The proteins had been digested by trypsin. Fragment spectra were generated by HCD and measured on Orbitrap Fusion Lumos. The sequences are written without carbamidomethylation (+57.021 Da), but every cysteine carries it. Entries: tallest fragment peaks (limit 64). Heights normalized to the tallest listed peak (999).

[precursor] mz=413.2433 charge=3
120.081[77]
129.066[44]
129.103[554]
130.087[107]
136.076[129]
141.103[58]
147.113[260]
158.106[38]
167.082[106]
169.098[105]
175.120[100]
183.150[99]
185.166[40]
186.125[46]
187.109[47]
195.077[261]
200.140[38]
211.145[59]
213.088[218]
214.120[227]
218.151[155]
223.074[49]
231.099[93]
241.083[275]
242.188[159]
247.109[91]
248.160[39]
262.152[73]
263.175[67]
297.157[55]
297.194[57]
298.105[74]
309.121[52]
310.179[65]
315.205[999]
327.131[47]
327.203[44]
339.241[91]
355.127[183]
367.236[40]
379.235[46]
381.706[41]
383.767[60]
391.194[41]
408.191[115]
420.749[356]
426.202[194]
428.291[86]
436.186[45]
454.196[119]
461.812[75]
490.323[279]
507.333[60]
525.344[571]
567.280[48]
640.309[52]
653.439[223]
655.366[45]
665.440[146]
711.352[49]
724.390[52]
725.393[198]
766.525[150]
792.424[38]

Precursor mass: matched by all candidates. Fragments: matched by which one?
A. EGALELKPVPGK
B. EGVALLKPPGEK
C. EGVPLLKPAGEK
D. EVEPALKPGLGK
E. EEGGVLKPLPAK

Best fit: E

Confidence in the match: 0.99
Assignments:
129.103  y1-H2O
130.087  y1-NH3
141.103  int. PA-CO
147.113  y1
158.106  y3(2+)
169.098  int. PA
183.150  int. PL-CO
200.140  y2-H2O
211.145  int. PL
214.120  int. GGV
218.151  y2
231.099  a2
241.083  b2-H2O
242.188  int. LK
263.175  y5(2+)
297.194  y3-H2O
298.105  b3-H2O
315.205  y3
327.203  int. GGVL
339.241  int. LKP
355.127  b4-H2O
379.235  int. PLPA
383.767  y7(2+)
428.291  y4
454.196  b5-H2O
461.812  y9(2+)
490.323  y10(2+)
525.344  y5
567.280  b6-H2O
653.439  y6
766.525  y7
792.424  b8-H2O